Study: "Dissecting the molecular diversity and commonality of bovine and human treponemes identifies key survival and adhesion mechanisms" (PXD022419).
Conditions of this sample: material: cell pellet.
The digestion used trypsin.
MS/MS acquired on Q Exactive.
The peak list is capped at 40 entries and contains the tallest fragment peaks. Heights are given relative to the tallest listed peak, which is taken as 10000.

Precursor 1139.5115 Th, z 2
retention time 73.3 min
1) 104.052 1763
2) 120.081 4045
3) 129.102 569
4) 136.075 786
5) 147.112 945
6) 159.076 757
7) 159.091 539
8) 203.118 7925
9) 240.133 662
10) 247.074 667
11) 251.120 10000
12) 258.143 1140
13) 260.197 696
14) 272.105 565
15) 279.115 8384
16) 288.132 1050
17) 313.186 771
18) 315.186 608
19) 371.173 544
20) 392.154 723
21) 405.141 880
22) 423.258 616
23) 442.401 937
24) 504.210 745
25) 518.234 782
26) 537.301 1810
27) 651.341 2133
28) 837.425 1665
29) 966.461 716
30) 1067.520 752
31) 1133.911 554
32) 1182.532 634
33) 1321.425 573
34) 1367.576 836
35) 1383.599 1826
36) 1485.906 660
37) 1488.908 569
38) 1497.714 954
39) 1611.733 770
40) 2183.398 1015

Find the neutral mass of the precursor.
Multiplying (m/z − 1.00728) by 2 gives a neutral mass of 2277.008 Da.

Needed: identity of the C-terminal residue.
Lysine (K)

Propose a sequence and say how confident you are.
  FMVGTMDINSDTEWNNYLK, 0.99

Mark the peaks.
Imm-M: 104.052
Imm-F: 120.081
y1-H2O+: 129.102
Imm-Y: 136.075
y1+: 147.112
internal-GT: 159.076
Imm-W: 159.091
internal-VGT-H2O: 240.133
internal-MD: 247.074
a2+: 251.120
internal-VGT: 258.143
y2+: 260.197
b2+: 279.115
internal-NNY: 392.154
internal-GTMD: 405.141
y3+: 423.258
b5-H2O+: 518.234
y4+: 537.301
y5+: 651.341
y6+: 837.425
y7+: 966.461
y8+: 1067.520
y9+: 1182.532
y11+: 1383.599
y13+: 1611.733

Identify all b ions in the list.
b2.

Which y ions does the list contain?
y1, y2, y3, y4, y5, y6, y7, y8, y9, y11 and y13.

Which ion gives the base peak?
Peak m/z 251.120 -> a2+: the first 2 residues (FM), charge 1+, minus CO.